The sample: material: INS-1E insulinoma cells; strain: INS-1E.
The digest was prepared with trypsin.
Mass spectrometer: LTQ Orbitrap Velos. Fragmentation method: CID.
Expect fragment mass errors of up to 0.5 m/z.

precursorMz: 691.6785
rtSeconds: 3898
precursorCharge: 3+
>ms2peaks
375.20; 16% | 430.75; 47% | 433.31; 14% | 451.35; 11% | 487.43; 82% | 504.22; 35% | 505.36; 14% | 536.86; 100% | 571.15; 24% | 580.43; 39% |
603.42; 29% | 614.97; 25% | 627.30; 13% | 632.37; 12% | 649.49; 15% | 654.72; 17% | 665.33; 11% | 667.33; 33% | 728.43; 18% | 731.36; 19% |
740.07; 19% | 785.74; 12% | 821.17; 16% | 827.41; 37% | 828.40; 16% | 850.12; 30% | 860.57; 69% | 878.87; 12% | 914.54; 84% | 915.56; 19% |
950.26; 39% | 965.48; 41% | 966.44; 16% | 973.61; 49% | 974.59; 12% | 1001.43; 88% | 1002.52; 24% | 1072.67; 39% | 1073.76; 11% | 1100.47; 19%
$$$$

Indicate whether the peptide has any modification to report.
Yes. On the peptide: an iTRAQ 8-plex tag on the N-terminus and carbamidomethylation on C10.

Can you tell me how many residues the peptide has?
15 residues in total.

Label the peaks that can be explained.
375.20 = y3 +EAR | 504.22 = y4 +E | 667.33 = y5 +Y | 827.41 = y6 +C(cam) | 1001.43 = y8 +SS | 1100.47 = y9 +V | 821.17 = y14(2+) | 433.31 = b1 +(itraq8)-Q | 603.42 = b3 +AV | 731.36 = b4 +Q | 860.57 = b5 +E | 973.61 = b6 +L | 1072.67 = b7 +V | 536.86 = b7(2+) | 580.43 = b8(2+) +S | 850.12 = b12(2+) | 950.26 = b14(2+) +EA | 614.97 = b9-H2O(2+) | 785.74 = b11(2+) or y13(2+) | 914.54 = b13(2+) or y7 | 505.36 = y4 13C | 828.40 = y6 13C | 974.59 = b6 13C | 1002.52 = y8 13C | 1073.76 = b7 13C

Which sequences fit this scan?
(itraq8)-QAVQELVSSC(cam)YEEAR
Estimated confidence: 99%
Lower-ranked matches: nothing close

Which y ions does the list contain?
y3, y4, y5, y6, y8, y9 and y14.

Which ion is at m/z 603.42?
The signal at m/z 603.42 corresponds to b3, namely the first 3 residues (QAV), charge 1+.

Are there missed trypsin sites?
No missed sites.

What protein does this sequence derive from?
Alpha-N-acetylglucosaminidase (Naglu, D3ZZL3, Rattus norvegicus), residues 564 to 578.